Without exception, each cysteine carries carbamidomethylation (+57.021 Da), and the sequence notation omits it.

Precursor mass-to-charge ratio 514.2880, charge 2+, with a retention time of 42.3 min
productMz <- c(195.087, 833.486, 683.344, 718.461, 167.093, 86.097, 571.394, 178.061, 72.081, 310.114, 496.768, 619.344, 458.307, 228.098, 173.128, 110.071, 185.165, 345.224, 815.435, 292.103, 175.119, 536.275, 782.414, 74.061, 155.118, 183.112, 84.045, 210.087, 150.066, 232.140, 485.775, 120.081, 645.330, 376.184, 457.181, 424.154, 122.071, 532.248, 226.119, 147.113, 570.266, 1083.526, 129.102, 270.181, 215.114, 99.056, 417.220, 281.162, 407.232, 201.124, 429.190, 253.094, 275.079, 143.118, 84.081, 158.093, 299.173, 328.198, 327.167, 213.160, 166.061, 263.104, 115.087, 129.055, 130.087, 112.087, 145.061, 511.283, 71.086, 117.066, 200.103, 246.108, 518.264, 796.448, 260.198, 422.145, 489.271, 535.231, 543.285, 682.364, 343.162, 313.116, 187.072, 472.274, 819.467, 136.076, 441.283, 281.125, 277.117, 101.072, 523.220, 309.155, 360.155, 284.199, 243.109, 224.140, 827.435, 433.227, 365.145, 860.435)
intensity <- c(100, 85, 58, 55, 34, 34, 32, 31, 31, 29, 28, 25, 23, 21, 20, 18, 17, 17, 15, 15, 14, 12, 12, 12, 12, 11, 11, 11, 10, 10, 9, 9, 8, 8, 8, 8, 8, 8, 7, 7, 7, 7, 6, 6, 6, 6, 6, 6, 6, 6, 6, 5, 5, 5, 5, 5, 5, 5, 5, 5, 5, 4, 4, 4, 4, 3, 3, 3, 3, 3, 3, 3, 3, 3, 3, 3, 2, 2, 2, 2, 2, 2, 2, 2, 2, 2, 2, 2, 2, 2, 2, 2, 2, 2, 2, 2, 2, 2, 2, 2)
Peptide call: GHDFLILGR
Estimated confidence: near certain
PTMs: none; Explained intensity: 55%; Bond coverage: 8 of 8; Protein: laccase (SMACR_06098, A0A8S8ZT16); Precursor neutral mass: 1026.561 Da; Termini: one end was not made by the enzyme; Stretches of unproven order: none
Fragment assignments: immonium L/I (86.097), immonium H (110.071), immonium R-NH3 (112.087), immonium F (120.081), y1-NH3 (158.093), a2 (167.093), y1 (175.119), b2 (195.087), y2-NH3 (215.114), y2 (232.140), int. HD (253.094), int. DF (263.104), b3-H2O (292.103), b3 (310.114), y3-NH3 (328.198), y3 (345.224), int. DFL (376.184), a4 (429.190), y4-NH3 (441.283), b4 (457.181), y4 (458.307), y8++ (485.775), int. DFLI (489.271), b5 (570.266), y5 (571.394), b6 (683.344), y6 (718.461), y7 (833.486)

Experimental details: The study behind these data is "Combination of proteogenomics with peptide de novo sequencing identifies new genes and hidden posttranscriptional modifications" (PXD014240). The sample is from Sordaria macrospora. Sample details: strain: R19027 (wild type); genotype: wild type; genome: PRJNA391581; material: mycelium; time: 7 days; medium: BMM liquid medium; method: trypsin digestion, pH 8. Proteins were digested with trypsin.